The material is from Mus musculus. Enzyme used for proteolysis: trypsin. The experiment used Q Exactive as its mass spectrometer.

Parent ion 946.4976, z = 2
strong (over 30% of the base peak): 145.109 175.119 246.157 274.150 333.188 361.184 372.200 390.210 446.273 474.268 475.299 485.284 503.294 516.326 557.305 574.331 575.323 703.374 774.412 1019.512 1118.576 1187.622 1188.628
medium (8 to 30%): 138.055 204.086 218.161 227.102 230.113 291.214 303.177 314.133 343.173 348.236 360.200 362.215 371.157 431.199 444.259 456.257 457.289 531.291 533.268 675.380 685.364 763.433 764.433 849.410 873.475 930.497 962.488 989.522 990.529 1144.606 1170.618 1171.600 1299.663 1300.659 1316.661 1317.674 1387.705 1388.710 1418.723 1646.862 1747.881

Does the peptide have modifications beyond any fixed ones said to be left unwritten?
Yes. Reportable: an iTRAQ 4-plex tag on the N-terminus.

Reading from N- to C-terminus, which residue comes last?
R (arginine).

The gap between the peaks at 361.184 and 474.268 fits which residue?
The separation is 113.084, consistent with leucine or isoleucine (L/I) at residue mass 113.084.

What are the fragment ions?
y1 +R: 175.119
y3 +GT: 333.188
y5 +AE: 533.268
y8 +STQ: 849.410
y9 +L: 962.488
y10 +G: 1019.512
y11 +V: 1118.576
y13 +QA: 1317.674
y14 +T: 1418.723
b1 +[iTRAQ4plex]-E: 274.150
b2 +S: 361.184
b3 +L: 474.268
b5 +TQ: 703.374
b6 +A: 774.412
b7 +V: 873.475
b8 +G: 930.497
y12-H2O: 1171.600
y13-H2O: 1299.663
y13-NH3: 1300.659
b2-H2O: 343.173
b3-H2O: 456.257
b4-H2O: 557.305
b5-H2O: 685.364
a1: 246.157
a3: 446.273
a5: 675.380
internal TQ: 230.113
cleaved tag: 145.109

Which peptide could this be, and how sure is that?
1. [iTRAQ4plex]-ESLTQAVGLSTQAEGTR (almost certain, 99%)